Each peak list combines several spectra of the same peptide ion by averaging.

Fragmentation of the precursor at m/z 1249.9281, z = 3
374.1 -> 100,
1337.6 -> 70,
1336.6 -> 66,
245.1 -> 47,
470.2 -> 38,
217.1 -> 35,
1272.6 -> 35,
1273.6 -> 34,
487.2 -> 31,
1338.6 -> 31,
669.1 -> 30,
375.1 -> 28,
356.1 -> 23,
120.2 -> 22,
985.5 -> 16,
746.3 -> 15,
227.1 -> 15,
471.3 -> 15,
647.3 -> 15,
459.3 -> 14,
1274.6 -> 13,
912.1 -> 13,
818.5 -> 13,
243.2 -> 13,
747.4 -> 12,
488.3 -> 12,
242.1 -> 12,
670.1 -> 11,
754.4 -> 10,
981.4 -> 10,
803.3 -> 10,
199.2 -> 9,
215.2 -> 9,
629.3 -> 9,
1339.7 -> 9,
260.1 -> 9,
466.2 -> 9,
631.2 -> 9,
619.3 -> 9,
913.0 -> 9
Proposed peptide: ELLQYVGTVEEDMVDGFPFEIPEEYSNM(ox)PLLK
Estimated probability: 0.90
Calculated monoisotopic mass: 3746.7623 Da
Order taken from the database: E1-L3, Q4-Y5, T8-M13, V14-F17, P18-I21, P22-E24, S26-M28, P29-L30, L31-K32
Fragment annotation: 260.1 = y2, 470.2 = y4, 818.5 = y7, 981.4 = y8, 1336.6 = y11, 669.1 = y11²⁺, 912.1 = y15²⁺, 356.1 = b3, 647.3 = b5, 746.3 = b6, 803.3 = b7, 754.4 = b13²⁺, 242.1 = y2-H2O, 466.2 = b4-H2O, 629.3 = b5-H2O, 215.2 = a2, 619.3 = a5, 243.2 = b2 or y2-NH3, 985.5 = y16²⁺ or b9-H2O, 120.2 = F immonium, 471.3 = y4 isotope

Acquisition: organism=Zea mays. Fragmentation | HCD. Low-resolution MS/MS; allow 0.5 m/z on fragment masses.